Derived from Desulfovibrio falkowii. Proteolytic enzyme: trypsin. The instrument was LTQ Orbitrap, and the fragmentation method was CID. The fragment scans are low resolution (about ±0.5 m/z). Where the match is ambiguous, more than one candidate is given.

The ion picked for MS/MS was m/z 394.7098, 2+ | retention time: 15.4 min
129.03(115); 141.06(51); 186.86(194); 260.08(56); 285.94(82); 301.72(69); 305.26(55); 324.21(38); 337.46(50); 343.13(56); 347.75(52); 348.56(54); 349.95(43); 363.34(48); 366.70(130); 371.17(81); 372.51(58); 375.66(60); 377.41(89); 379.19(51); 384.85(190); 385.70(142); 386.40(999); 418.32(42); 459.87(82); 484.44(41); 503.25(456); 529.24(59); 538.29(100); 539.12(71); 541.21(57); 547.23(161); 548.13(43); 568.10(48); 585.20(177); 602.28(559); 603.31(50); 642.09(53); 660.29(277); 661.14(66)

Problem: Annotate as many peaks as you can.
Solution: 260.08 [y(2) +IK]; 503.25 [y(5) +GAD]; 602.28 [y(6) +V]; 301.72 [y(6) 2+]; 186.86 [b(2) +AD]; 285.94 [b(3) +V]; 343.13 [b(4) +G]; 529.24 [b(6) +AD]; 129.03 [y(1)-H2O]; 585.20 [y(6)-NH3]; 603.31 [y(6) isotope]

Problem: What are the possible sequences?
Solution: ADVGADIK
Assignment confidence: 0.99
Runners-up: none

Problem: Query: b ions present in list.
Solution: b2, b3, b4 and b6.

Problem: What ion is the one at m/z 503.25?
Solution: The identity of the m/z 503.25 peak is y(5): the last 5 residues (GADIK), charge 1+.

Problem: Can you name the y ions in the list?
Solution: y2, y5 and y6.

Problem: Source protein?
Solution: Basic amino acid ABC transporter substrate-binding protein (Defa_19490, A0ABQ0EA18), residues 147 to 154.